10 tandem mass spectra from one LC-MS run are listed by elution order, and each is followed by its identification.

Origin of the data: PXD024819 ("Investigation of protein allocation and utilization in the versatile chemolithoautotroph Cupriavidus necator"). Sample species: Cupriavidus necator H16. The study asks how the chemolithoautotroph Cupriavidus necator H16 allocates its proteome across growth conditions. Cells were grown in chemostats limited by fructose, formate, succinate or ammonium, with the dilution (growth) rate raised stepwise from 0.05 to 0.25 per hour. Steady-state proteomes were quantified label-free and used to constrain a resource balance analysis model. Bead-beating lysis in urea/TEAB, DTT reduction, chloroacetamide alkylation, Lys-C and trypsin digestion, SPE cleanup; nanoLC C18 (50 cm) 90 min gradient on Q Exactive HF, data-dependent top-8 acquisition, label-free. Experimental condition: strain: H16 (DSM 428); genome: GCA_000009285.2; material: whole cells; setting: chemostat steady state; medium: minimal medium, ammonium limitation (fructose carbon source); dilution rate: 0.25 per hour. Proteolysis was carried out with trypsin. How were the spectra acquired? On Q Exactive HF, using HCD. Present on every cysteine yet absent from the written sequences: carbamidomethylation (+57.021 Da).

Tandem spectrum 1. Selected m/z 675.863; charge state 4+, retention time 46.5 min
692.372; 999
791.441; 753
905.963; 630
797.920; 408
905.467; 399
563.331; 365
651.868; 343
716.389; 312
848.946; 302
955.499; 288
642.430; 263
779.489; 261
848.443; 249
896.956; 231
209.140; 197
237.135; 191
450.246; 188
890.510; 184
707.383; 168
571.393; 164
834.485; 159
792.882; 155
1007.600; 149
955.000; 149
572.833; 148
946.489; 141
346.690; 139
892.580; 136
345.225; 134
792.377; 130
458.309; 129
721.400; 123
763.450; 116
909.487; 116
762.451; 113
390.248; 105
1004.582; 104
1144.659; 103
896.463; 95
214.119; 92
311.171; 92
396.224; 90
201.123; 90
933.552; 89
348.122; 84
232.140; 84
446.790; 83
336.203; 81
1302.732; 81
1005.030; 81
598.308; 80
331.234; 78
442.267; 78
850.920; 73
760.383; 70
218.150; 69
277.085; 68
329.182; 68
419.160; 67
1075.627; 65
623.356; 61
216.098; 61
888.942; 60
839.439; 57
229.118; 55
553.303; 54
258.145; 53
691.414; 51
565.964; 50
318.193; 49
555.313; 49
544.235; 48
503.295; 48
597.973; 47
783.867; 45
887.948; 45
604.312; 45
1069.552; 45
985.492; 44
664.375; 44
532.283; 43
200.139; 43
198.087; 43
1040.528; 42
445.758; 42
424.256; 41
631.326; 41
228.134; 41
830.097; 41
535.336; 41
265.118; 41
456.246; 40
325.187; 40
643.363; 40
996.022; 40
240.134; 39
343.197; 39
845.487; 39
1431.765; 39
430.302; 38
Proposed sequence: HVVNLEVVNTYEGTHDIHALILGR with an M+1 precursor, confident
Monoisotopic mass: 2698.4191 Da
Measured neutral mass: 2699.423 Da (M+1 peak)
Fragment annotation: 198.087 int(NT-H2O), 200.139 int(NL-CO), 201.123 int(EV-CO), 209.140 a2, 214.119 int(VN), 216.098 int(NT), 228.134 int(NL), 229.118 int(EV), 232.140 y2, 237.135 b2, 265.118 int(TY), 318.193 b3-H2O, 336.203 b3, 345.225 y3, 346.690 b6++, 390.248 y7++, 396.224 b7++, 445.758 b8++, 446.790 y8++, 450.246 b4, 456.246 int(VNLE), 458.309 y4, 532.283 y14+++, 535.336 a5, 553.303 b10++, 563.331 b5, 565.964 y15+++, 571.393 y5, 572.833 y10++, 623.356 y11++, 642.430 y6, 651.868 y12++, 664.375 a6, 692.372 b6, 707.383 y13-H2O++, 716.389 y13++, 763.450 a7, 779.489 y7, 791.441 b7, 797.920 y14++, 839.439 y15-H2O++, 848.443 y15++, 848.946 y15++ M+1, 890.510 b8, 892.580 y8, 896.463 y16-H2O++, 896.956 y16-NH3++, 905.467 y16++, 905.963 y16++ M+1, 946.489 y17-NH3++, 955.000 y17++, 955.499 y17++ M+1, 996.022 y18-NH3++, 1007.600 y9, 1144.659 y10, 1302.732 y12, 1431.765 y13

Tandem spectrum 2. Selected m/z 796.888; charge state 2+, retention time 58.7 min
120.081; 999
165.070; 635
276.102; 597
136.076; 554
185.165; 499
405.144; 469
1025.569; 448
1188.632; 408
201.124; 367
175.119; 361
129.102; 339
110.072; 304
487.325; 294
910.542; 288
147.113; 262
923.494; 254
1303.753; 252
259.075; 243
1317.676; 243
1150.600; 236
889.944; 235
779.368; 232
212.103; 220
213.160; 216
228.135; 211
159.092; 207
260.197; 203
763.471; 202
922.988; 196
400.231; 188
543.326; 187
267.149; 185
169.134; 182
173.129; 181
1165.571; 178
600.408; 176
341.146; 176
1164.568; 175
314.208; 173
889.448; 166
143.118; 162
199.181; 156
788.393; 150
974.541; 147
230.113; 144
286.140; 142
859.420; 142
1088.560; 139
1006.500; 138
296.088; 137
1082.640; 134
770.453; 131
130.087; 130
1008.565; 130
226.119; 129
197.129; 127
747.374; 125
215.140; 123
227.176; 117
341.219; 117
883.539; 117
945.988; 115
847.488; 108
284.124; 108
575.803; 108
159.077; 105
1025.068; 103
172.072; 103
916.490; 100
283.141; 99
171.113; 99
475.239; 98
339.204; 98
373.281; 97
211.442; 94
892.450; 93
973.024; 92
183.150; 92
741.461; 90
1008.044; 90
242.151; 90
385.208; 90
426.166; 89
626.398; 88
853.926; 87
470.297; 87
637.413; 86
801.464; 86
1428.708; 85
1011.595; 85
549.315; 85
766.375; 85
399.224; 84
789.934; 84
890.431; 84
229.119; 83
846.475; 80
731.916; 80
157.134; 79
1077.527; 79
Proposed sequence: M[+15.9949]QEYDFYINLLK, confident
Monoisotopic mass: 1591.7592 Da
Measured neutral mass: 1591.761 Da
Fragment annotation: 120.081 immonium F, 129.102 y1-H2O, 130.087 y1-NH3, 136.076 immonium Y, 147.113 y1, 212.103 b2-CH4SO, 259.075 b2-NH3, 260.197 y2, 276.102 b2, 341.146 b3-CH4SO, 341.219 int(INL), 373.281 y3, 405.144 b3, 426.166 int(YDF), 470.297 y4-NH3, 487.325 y4, 600.408 y5, 763.471 y6, 910.542 y7, 1025.569 y8, 1188.632 y9, 1317.676 y10, 1428.708 y11-NH3

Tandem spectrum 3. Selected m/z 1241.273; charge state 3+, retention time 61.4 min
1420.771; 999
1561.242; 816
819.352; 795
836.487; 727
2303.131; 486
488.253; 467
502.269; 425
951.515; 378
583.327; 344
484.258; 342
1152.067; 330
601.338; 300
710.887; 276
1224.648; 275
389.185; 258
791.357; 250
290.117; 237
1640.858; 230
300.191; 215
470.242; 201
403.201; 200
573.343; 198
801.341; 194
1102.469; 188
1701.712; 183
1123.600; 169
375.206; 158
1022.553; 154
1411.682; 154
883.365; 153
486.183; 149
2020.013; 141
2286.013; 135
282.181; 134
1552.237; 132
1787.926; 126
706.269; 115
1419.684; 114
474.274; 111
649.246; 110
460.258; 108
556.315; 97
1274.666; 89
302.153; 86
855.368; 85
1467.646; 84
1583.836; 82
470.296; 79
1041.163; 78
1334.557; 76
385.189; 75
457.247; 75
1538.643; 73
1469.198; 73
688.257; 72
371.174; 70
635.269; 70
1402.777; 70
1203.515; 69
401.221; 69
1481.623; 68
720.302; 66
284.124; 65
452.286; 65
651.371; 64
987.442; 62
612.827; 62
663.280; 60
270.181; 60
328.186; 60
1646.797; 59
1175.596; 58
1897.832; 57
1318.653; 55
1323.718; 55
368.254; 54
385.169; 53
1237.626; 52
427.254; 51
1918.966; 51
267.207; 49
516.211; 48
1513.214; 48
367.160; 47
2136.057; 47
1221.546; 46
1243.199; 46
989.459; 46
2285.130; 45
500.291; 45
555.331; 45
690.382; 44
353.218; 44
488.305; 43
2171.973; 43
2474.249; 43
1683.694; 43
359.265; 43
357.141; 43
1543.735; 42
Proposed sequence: VVTMGIPSN[+0.9840]GEYGIPADTMFGYPVTTAN[+0.9840]GKYEIVK, confident
Monoisotopic mass: 3720.7943 Da
Measured neutral mass: 3720.797 Da
Fragment annotation: 282.181 b3-H2O, 284.124 int(PAD), 290.117 int(TMG), 300.191 b3, 302.153 int(MGI), 357.141 int(PSN[+0.9840]G), 359.265 y3, 385.169 int(PADT), 389.185 int(VTMG), 403.201 int(TMGI), 460.258 a5, 470.242 b5-H2O, 470.296 y4-H2O, 486.183 int(PSN[+0.9840]GE), 488.253 b5, 488.305 y4, 516.211 int(PADTM), 573.343 a6, 583.327 b6-H2O, 601.338 b6, 612.827 y11++, 649.246 int(PSN[+0.9840]GEY), 651.371 y5, 663.280 int(PADTMF), 710.887 y13++, 836.487 y7, 951.515 y8, 1022.553 y9, 1123.600 y10, 1152.067 y21++, 1224.648 y11, 1318.653 y24++, 1323.718 y12, 1411.682 y26++, 1419.684 b14, 1420.771 y13, 1469.198 y27++, 1552.237 y29-H2O++, 1561.242 y29++, 1583.836 y14, 1640.858 y15, 1787.926 y16, 1918.966 y17, 2020.013 y18, 2285.130 y21-H2O, 2303.131 y21

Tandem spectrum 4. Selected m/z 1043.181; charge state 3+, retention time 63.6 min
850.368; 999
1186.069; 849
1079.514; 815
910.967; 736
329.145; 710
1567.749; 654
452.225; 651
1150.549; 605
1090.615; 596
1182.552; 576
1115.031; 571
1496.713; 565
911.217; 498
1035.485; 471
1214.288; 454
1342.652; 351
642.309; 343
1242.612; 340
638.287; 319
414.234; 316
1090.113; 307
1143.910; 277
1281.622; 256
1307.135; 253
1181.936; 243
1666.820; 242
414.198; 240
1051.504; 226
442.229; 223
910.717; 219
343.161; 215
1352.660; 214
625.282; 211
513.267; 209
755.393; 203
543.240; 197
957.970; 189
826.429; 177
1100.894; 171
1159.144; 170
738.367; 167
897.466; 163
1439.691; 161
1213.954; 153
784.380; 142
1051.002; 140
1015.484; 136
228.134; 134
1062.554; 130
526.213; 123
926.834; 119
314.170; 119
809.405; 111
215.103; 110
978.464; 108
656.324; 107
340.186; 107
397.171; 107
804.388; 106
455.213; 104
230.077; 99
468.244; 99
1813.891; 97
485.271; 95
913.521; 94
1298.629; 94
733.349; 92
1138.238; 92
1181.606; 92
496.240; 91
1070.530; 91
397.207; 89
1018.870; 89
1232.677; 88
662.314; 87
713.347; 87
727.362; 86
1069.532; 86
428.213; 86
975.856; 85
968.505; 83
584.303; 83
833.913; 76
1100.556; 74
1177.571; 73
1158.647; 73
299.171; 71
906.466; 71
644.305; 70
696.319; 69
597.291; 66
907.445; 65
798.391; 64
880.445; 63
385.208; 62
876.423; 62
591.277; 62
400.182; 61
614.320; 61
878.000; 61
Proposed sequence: VDNIAEIAAAGADTFVAGSAVFGKPDADGGYR with an M+2 precursor, confident
Monoisotopic mass: 3124.5102 Da
Measured neutral mass: 3126.521 Da (M+2 peak)
Fragment annotation: 215.103 b2, 228.134 int(NI), 230.077 int(DN), 299.171 int(NIA), 314.170 int(IAE), 329.145 b3, 343.161 int(DNI), 385.208 int(AEIA), 414.198 int(DNIA), 414.234 a4, 428.213 int(NIAE), 442.229 b4, 452.225 y4, 485.271 a5, 496.240 b5-NH3, 513.267 b5, 625.282 b6-NH3, 638.287 y6, 642.309 b6, 738.367 b7-NH3, 755.393 b7, 784.380 y16++, 809.405 b8-NH3, 826.429 b8, 833.913 y17++, 850.368 y8, 880.445 b9-NH3, 897.466 b9, 907.445 y18++, 957.970 y19++, 968.505 b10, 978.464 y9, 1015.484 y20++, 1035.485 y10, 1051.002 y21++, 1051.504 y21++ M+1, 1079.514 y22++, 1115.031 y23++, 1150.549 y24++, 1182.552 y11, 1186.069 y25++, 1242.612 y26++, 1281.622 y12, 1298.629 y27-NH3++, 1307.135 y27++, 1342.652 y28++, 1352.660 y13, 1439.691 y14, 1496.713 y15, 1567.749 y16, 1666.820 y17, 1813.891 y18

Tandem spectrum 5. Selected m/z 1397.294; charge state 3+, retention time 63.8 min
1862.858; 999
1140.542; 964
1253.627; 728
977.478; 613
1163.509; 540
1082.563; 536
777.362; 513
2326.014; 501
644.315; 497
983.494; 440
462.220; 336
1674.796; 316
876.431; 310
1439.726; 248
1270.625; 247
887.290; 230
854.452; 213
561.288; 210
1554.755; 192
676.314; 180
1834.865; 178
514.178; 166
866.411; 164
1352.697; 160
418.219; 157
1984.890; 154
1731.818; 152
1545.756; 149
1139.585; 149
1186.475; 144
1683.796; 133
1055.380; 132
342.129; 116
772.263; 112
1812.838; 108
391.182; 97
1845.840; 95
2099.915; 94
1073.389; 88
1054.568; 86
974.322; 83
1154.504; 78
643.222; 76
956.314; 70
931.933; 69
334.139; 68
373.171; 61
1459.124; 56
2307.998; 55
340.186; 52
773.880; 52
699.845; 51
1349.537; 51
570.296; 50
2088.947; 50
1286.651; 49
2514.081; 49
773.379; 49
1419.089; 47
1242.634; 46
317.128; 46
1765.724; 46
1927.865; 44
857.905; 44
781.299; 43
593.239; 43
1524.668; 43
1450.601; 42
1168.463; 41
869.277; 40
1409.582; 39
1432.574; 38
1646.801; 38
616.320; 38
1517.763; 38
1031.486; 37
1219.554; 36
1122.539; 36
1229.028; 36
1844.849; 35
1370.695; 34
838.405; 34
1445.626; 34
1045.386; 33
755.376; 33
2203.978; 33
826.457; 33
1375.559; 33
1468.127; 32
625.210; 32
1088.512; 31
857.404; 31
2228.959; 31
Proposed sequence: NRFPEPLEVGMQFEGMPEDGDEEDSVIYTVTDVAEDK with an M+2 precursor, confident
Monoisotopic mass: 4186.8511 Da
Measured neutral mass: 4188.860 Da (M+2 peak)
Fragment annotation: 317.128 int(GMQ), 334.139 int(FEG), 340.186 int(EPL), 342.129 int(PED), 373.171 y3-H2O, 391.182 y3, 418.219 b3, 462.220 y4, 514.178 int(PEDGD), 561.288 y5, 570.296 b10++, 616.320 a5, 643.222 int(PEDGDE), 644.315 b5, 676.314 y6, 699.845 b12++, 773.379 b13++, 773.880 b13++ M+1, 777.362 y7, 826.457 a7, 854.452 b7, 857.404 b15-H2O++, 857.905 b15-NH3++, 866.411 b15++, 876.431 y8, 931.933 b16++, 977.478 y9, 983.494 b8, 1054.568 a9, 1082.563 b9, 1139.585 b10, 1140.542 y10, 1154.504 y21-H2O++, 1163.509 y21++, 1229.028 y22++, 1242.634 a11, 1253.627 y11, 1270.625 b11, 1352.697 y12, 1409.582 b25-H2O++, 1439.726 y13, 1459.124 b26-H2O++, 1468.127 b26++, 1517.763 a13, 1524.668 b27++, 1545.756 b13, 1554.755 y14, 1646.801 a14, 1674.796 b14, 1683.796 y15, 1731.818 b15, 1812.838 y16, 1834.865 a16, 1844.849 b16-H2O, 1845.840 b16-NH3, 1862.858 b16, 1927.865 y17, 1984.890 y18, 2088.947 b18, 2099.915 y19, 2203.978 b19, 2228.959 y20, 2307.998 y21-H2O, 2326.014 y21, 2514.081 y23

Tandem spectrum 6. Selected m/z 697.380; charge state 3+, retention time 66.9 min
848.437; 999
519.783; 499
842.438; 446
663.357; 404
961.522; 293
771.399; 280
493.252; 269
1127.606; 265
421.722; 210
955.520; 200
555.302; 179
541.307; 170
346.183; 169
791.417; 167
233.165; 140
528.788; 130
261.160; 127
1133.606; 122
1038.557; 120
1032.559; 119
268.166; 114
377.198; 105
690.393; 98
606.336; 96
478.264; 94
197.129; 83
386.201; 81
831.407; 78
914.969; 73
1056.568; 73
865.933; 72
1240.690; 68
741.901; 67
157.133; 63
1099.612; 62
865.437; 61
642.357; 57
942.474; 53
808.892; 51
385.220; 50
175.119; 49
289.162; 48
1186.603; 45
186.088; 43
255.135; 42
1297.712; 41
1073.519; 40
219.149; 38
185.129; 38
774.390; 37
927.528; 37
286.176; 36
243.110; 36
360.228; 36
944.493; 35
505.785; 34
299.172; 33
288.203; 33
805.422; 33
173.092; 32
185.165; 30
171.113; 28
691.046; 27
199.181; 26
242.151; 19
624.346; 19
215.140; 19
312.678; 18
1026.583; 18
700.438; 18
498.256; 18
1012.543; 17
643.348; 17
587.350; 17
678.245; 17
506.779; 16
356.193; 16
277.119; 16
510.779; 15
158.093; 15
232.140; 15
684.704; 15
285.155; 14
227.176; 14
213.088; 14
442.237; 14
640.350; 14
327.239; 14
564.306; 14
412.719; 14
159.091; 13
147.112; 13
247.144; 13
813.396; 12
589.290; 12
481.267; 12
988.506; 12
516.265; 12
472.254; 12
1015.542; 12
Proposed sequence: RLDGVTEALTALGQGLFGGGR with an M+2 precursor, confident
Monoisotopic mass: 2087.1124 Da
Measured neutral mass: 2089.118 Da (M+2 peak)
Fragment annotation: 157.133 int(AL-CO), 158.093 y1-NH3, 171.113 int(LG), 173.092 int(TA), 175.119 y1, 185.129 int(AL), 186.088 int(GQ), 197.129 int(LT-H2O), 215.140 int(LT), 232.140 y2, 233.165 int(LF-CO), 242.151 int(ALG), 243.110 int(GQG), 261.160 int(LF), 268.166 int(ALT-H2O), 286.176 int(ALT), 289.162 y3, 299.172 int(LGQ), 312.678 b6-H2O++, 346.183 y4, 356.193 int(LGQG), 377.198 b7-H2O++, 385.220 b3, 386.201 b7++, 412.719 b8-H2O++, 421.722 b8++, 442.237 b4, 478.264 b9++, 481.267 y10++, 493.252 y5, 519.783 b10-H2O++, 528.788 b10++, 541.307 b5, 555.302 b11-H2O++, 564.306 b11++, 606.336 y6, 624.346 b6-H2O, 640.350 b13-H2O++, 642.357 b6, 663.357 y7, 741.901 b15++, 771.399 b7, 774.390 y8-NH3, 791.417 y8, 831.407 y9-NH3, 842.438 b8, 848.437 y9, 927.528 a9, 944.493 y10-NH3, 955.520 b9, 961.522 y10, 1032.559 y11, 1038.557 b10-H2O, 1056.568 b10, 1099.612 a11, 1127.606 b11, 1133.606 y12, 1240.690 b12, 1297.712 b13

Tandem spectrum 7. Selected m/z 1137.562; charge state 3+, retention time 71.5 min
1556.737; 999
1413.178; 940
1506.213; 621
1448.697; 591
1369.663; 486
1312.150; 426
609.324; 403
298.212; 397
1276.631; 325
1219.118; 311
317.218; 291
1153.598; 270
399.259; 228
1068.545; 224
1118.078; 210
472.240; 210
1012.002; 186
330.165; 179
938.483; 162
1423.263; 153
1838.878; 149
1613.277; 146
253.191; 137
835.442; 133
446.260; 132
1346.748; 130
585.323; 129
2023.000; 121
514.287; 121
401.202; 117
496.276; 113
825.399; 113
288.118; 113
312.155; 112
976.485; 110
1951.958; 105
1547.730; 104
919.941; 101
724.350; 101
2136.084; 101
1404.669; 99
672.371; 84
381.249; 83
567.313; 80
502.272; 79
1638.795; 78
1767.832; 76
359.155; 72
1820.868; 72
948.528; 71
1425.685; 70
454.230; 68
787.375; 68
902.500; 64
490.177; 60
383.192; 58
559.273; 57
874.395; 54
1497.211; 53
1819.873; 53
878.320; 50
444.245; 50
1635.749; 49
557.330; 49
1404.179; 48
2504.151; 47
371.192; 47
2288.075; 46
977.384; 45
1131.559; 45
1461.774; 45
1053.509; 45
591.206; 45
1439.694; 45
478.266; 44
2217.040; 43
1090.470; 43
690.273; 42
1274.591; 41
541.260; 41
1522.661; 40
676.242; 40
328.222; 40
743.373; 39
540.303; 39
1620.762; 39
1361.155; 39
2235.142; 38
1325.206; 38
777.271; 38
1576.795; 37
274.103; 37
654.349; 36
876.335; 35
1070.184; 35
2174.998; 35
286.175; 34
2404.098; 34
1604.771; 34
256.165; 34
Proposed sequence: ALITDASDADMAVLALAENVSREDLTDYEIGK with an M+1 precursor, confident
Monoisotopic mass: 3408.6606 Da
Measured neutral mass: 3409.664 Da (M+1 peak)
Fragment annotation: 256.165 int(ALA), 274.103 int(DAS), 288.118 int(TDA), 298.212 b3, 312.155 int(ITD-H2O), 317.218 y3, 328.222 int(LIT), 330.165 int(ITD), 381.249 b4-H2O, 399.259 b4, 401.202 int(ITDA), 446.260 y4, 496.276 b5-H2O, 514.287 b5, 557.330 a6, 567.313 b6-H2O, 585.323 b6, 609.324 y5, 654.349 b7-H2O, 724.350 y6, 825.399 y7, 919.941 y16++, 938.483 y8, 976.485 y17++, 1012.002 y18++, 1053.509 y9, 1068.545 y19++, 1118.078 y20++, 1131.559 precursor-NH3+++, 1153.598 y21++, 1219.118 y22++, 1274.591 b13, 1276.631 y23++, 1312.150 y24++, 1361.155 y25-NH3++, 1369.663 y25++, 1404.179 y26-H2O++, 1404.669 y26-NH3++, 1413.178 y26++, 1425.685 y12, 1439.694 y27-H2O++, 1448.697 y27++, 1497.211 y28-H2O++, 1506.213 y28++, 1547.730 y29-H2O++, 1556.737 y29++, 1604.771 y30-NH3++, 1613.277 y30++, 1638.795 y14, 1767.832 y15, 1820.868 y16-H2O, 1838.878 y16, 1951.958 y17, 2023.000 y18, 2136.084 y19, 2235.142 y20

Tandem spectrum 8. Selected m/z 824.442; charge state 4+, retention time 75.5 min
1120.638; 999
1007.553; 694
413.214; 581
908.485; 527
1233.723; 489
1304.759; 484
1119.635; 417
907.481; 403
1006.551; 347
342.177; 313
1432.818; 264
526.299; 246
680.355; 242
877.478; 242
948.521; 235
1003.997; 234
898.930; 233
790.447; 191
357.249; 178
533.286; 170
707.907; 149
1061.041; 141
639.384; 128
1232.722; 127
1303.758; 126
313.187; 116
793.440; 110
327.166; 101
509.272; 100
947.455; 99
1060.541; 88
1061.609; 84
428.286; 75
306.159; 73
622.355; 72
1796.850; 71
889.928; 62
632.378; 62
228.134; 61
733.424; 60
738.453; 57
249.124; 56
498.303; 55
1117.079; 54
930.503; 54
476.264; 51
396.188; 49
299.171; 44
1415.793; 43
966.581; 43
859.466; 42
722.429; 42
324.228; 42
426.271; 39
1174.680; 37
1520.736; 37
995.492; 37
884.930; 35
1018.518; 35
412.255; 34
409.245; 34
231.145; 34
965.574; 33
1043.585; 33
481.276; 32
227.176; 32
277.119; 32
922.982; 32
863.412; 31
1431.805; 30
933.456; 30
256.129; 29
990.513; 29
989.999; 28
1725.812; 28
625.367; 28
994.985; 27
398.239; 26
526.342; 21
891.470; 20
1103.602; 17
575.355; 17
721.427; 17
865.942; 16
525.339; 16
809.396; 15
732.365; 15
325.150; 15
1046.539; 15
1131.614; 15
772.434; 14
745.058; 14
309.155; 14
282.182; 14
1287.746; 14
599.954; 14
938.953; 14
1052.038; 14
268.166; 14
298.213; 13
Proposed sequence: FEGPLGSFFLREESEAPIILLASGTGFAPIK with an M+1 precursor, confident
Monoisotopic mass: 3292.7384 Da
Measured neutral mass: 3293.739 Da (M+1 peak)
Fragment annotation: 249.124 a2, 268.166 int(GPL), 277.119 b2, 282.182 int(API), 298.213 int(LLA), 324.228 int(PII), 357.249 y3, 428.286 y4, 575.355 y5, 632.378 y6, 733.424 y7, 772.434 y8-H2O, 790.447 y8, 859.466 y9-H2O, 863.412 b15++, 877.478 y9, 889.928 b16-H2O++, 898.930 b16++, 930.503 y10-H2O, 947.455 b17++, 948.521 y10, 994.985 b18-H2O++, 995.492 b18-NH3++, 1003.997 b18++, 1006.551 y29+++, 1043.585 y11-H2O, 1060.541 b19++, 1061.041 b19++ M+1, 1061.609 y11, 1117.079 b20++, 1174.680 y12, 1725.812 b15, 1796.850 b16

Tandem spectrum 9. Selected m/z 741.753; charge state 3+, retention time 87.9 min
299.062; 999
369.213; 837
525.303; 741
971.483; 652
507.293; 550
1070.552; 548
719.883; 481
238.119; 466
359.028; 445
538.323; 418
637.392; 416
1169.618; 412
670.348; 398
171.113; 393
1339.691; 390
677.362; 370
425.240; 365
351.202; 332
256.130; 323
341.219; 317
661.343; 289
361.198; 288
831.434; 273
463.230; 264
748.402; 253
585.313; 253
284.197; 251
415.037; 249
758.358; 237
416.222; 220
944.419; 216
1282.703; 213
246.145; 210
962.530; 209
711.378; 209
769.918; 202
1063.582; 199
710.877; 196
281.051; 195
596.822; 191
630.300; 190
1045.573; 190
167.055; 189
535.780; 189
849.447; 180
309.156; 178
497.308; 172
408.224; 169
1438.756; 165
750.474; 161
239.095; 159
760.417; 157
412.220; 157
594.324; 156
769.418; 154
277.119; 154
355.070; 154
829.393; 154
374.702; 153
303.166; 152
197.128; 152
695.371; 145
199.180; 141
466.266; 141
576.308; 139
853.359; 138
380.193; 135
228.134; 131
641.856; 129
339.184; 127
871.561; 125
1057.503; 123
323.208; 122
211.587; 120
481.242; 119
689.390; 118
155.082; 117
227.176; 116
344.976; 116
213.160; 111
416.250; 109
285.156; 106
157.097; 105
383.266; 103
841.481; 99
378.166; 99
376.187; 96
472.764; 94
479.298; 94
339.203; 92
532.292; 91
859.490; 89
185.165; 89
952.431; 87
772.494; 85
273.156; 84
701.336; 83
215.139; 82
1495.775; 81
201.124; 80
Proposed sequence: GVPGTIPPNATLTFEVVLLGIGG with an M+1 precursor, fairly confident
Monoisotopic mass: 2221.2358 Da
Measured neutral mass: 2222.237 Da (M+1 peak)
Fragment annotation: 157.097 b2, 228.134 y3-H2O, 246.145 y3, 285.156 y4-H2O, 303.166 y4, 412.220 b5, 416.250 y5, 497.308 a6, 507.293 b6-H2O, 525.303 b6, 689.390 y21+++, 1495.775 b15

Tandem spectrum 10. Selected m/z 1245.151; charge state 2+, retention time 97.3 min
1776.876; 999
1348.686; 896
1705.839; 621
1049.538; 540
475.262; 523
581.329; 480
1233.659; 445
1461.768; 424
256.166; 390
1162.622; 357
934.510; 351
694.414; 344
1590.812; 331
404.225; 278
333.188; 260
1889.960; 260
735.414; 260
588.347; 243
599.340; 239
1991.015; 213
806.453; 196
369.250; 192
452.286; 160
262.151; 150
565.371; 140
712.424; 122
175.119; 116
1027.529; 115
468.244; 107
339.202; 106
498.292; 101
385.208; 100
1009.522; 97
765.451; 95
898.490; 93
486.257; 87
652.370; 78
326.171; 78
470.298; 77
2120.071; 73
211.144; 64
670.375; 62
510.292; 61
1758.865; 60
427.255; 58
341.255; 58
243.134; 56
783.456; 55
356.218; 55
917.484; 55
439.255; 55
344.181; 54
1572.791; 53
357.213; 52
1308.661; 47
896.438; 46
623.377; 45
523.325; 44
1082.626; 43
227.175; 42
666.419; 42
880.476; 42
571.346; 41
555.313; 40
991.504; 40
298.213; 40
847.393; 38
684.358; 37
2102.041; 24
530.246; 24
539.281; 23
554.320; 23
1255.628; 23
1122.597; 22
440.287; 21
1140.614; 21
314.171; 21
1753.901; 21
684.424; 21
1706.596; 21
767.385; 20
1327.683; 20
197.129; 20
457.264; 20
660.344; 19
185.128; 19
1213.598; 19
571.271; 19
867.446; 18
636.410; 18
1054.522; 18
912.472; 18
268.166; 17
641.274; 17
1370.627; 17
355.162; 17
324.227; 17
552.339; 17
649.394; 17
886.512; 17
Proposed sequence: AALLETIADEIDALDQAFIAAASR with an M+1 precursor, confident
Monoisotopic mass: 2487.2857 Da
Measured neutral mass: 2488.287 Da (M+1 peak)
Fragment annotation: 175.119 y1, 185.128 int(AL), 227.175 int(LL), 243.134 int(LE), 256.166 b3, 262.151 y2, 298.213 int(ALL), 326.171 int(LET-H2O), 333.188 y3, 341.255 a4, 344.181 int(LET), 356.218 int(LLE), 369.250 b4, 404.225 y4, 427.255 int(ALLE), 457.264 int(LLET), 470.298 a5, 475.262 y5, 498.292 b5, 571.346 a6, 581.329 b6-H2O, 588.347 y6, 599.340 b6, 684.424 a7, 694.414 b7-H2O, 712.424 b7, 735.414 y7, 765.451 b8-H2O, 783.456 b8, 806.453 y8, 880.476 b9-H2O, 898.490 b9, 917.484 y9-NH3, 934.510 y9, 1009.522 b10-H2O, 1027.529 b10, 1049.538 y10, 1122.597 b11-H2O, 1140.614 b11, 1162.622 y11, 1233.659 y12, 1308.661 b13-H2O, 1348.686 y13, 1461.768 y14, 1572.791 y15-H2O, 1590.812 y15, 1705.839 y16, 1753.901 b17, 1758.865 y17-H2O, 1776.876 y17, 1889.960 y18, 1991.015 y19, 2102.041 y20-H2O